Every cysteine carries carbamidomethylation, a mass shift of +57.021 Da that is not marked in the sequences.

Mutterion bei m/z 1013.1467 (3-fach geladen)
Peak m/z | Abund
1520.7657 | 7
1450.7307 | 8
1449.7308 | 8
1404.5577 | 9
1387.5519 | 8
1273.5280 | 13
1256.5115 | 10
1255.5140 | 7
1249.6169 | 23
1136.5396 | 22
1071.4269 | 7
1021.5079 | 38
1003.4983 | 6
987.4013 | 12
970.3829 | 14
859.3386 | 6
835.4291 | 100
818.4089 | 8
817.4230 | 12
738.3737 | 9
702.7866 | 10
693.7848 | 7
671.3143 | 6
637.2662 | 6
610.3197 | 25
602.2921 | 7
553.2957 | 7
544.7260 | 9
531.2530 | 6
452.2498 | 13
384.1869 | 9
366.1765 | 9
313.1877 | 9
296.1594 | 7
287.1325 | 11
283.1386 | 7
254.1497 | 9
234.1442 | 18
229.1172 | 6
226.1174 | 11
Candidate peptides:
1) QAIDDDSNQTGQMLASLLDWPQGTFASK (prob. 99%)
Mods: none
Calculated monoisotopic mass: 3036.4135 Da
Mass error: +1.6 ppm
Cleavages seen: 16 of 27
Precursor neutral mass: 3036.418 Da
Order not shown by the fragments: Q1-I3, D4-N8, T10-Q12, S16-L17, F25-A26, S27-K28
Peak annotations:
* 835.4291 = y8
* 1021.5079 = y9
* 610.3197 = y6
* 1249.6169 = y11
* 1136.5396 = y10
* 234.1442 = y2
* 970.3829 = b9-NH3
* 1273.5280 = b12
* 452.2498 = y4
* 817.4230 = y15 2+
* 987.4013 = b9
* 226.1174 = internal PQ
* 287.1325 = internal QTG
* 1256.5115 = b12-NH3
* 384.1869 = internal PQGT
* 1404.5577 = b13
* 738.3737 = y7
* 313.1877 = b3
* 1450.7307 = y13 iso1
* 1387.5519 = b13-NH3
* 1449.7308 = y13
* 818.4089 = y8-NH3
* 1255.5140 = b12-H2O
* 296.1594 = b3-NH3
* 1520.7657 = y14
* 602.2921 = internal PQGTFA
* 283.1386 = internal PQG
* 553.2957 = y5
* 1071.4269 = b10-NH3
* 859.3386 = b8
* 531.2530 = internal PQGTF
* 1003.4983 = y9-H2O
* 229.1172 = internal ID

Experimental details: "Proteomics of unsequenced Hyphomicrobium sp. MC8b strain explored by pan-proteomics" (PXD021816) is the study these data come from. The sample was sourced from Hyphomicrobium sp. MC8b. Experimental condition: strain: MC8b; material: cells; medium: mineral minimal medium; time: exponential phase; genome: PRJEB40967. Digestion was done with trypsin. The mass spectrometer used for acquisition was Q Exactive HF.